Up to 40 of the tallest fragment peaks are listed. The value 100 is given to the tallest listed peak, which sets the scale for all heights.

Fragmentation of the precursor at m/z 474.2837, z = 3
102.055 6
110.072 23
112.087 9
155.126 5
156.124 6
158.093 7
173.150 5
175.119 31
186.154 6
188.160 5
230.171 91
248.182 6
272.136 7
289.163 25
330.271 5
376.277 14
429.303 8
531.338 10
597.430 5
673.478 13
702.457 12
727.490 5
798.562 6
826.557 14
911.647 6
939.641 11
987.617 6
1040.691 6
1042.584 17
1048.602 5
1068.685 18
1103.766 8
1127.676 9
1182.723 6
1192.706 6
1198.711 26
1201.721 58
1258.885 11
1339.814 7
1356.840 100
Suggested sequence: (+229.16)-GM(+15.99)K(+229.16)VIENR
Match probability: 0.90
Other contenders: none
Modifications: a TMT 6/10/11-plex tag on the N-terminus, oxidation on M2 and a TMT 6/10/11-plex tag on K3
Monoisotopic mass: 1419.8274 Da
Matched intensity: 38%
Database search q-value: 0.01
Residues whose order the peaks leave open: G1-M2, K3-E6
Marked peaks: [(102.055, "immonium E"), (112.087, "immonium R-NH3"), (158.093, "y1-NH3+"), (175.119, "y1+"), (230.171, "intact tag"), (272.136, "y2-NH3+"), (289.163, "y2+"), (727.490, "b3-CH4SO+"), (826.557, "b4-CH4SO+"), (939.641, "b5-CH4SO+"), (987.617, "y6+"), (1068.685, "b6-CH4SO+"), (1182.723, "b7-CH4SO+")]

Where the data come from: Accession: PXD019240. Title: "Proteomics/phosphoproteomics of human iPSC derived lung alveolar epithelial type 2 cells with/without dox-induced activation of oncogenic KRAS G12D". Source species: Homo sapiens. Sample details: strain: iPSC line with NKX2-1 GFP and SFTPC tdTomato reporters; material: iPSC-derived alveolar epithelial type 2 cells; genotype: doxycycline-inducible KRAS G12D in AAVS1; extract: whole proteome; tmt mix: doxycycline vs vehicle. The protease here was trypsin. Instrument of acquisition: Q Exactive HF-X. Where isotope peaks gave a fragment's charge, it was converted to its singly charged m/z.